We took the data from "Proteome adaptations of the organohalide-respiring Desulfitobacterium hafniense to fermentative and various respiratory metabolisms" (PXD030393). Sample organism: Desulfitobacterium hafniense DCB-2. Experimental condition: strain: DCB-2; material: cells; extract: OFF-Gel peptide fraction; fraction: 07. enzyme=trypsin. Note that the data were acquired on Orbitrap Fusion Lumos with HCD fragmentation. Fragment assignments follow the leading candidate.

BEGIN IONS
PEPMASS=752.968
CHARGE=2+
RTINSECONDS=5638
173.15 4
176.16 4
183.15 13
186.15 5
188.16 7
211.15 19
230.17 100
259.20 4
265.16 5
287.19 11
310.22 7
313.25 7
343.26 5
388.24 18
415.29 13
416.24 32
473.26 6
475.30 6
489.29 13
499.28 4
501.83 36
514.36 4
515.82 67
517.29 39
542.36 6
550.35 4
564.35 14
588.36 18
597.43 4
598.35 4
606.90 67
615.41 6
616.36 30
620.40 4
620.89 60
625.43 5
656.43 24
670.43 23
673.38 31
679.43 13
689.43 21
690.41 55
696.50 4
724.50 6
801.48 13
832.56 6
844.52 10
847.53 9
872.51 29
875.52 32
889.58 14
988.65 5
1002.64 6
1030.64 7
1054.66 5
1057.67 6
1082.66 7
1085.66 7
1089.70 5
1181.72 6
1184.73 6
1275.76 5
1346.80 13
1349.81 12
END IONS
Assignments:
mz,ion
265.16,y2+ +VF
475.30,y4+ +PL
832.56,y5+ +K[TMT6plex]
889.58,y6+ +G
988.65,y7+ +V
1089.70,y8+ +T
287.19,b1+ +[TMT6plex]-G
416.24,b2+ +E
517.29,b3+ +T
616.36,b4+ +V
673.38,b5+ +G
1030.64,b6+ +K[TMT6plex]
515.82,b6++
564.35,b7++ +P
620.89,b8++ +L
670.43,b9++ +V
499.28,b3-H2O+
598.35,b4-H2O+
259.20,a1+
388.24,a2+
489.29,a3+
588.36,a4+
1002.64,a6+
310.22,int PLV
514.36,int VGK[TMT6plex]
615.41,int TVGK[TMT6plex]
625.43,int GK[TMT6plex]PL
230.17,tag ion
Sequence: [TMT6plex]-GETVGK[TMT6plex]PLVF
Confidence: 0.99
Other candidates: none
PTMs: a TMT 6/10/11-plex tag on the N-terminus and a TMT 6/10/11-plex tag on K6
Monoisotopic mass: 1503.9067 Da
Share of listed intensity explained: 53%
From protein: Bifunctional protein FolD 2 (folD2, Q24UZ7)
Residues: 166-175
Species: Desulfitobacterium hafniense
Specificity: one end was not made by the enzyme